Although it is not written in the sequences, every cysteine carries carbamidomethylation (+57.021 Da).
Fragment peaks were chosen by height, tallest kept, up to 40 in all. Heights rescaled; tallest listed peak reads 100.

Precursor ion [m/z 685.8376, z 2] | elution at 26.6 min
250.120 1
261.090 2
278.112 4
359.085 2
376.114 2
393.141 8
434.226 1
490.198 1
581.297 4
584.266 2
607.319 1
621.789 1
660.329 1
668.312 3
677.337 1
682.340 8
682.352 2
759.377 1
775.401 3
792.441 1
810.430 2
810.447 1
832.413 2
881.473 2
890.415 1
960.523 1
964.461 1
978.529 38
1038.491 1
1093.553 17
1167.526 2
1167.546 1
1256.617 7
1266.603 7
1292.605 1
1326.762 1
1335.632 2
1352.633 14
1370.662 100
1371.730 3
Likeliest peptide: NYDPAKTFTEGK
Probability: 0.99
Formula: C61H91N15O21
Calculated monoisotopic mass: 1369.6514 Da
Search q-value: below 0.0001
Measured neutral mass: 1369.661 Da
Peak identities: 250.12 a2 | 261.09 b2-NH3 | 278.11 b2 | 376.11 b3-NH3 | 393.14 b3 | 434.23 y4 | 490.20 b4 | 581.30 y5 | 584.27 b10++ | 682.34 y6 | 810.43 y7 | 881.47 y8 | 960.52 y9-H2O | 978.53 y9 | 1038.49 b9 | 1093.55 y10 | 1167.53 b10 | 1256.62 y11 | 1370.66 p

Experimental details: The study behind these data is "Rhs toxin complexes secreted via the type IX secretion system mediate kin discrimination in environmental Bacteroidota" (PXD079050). In terms of species, the sample is from Chryseobacterium nematophagum. Sample details: material: culture supernatant (secreted proteins); time: overnight culture; extract: TCA precipitation. Cleaved with trypsin. MS/MS acquired on timsTOF HT.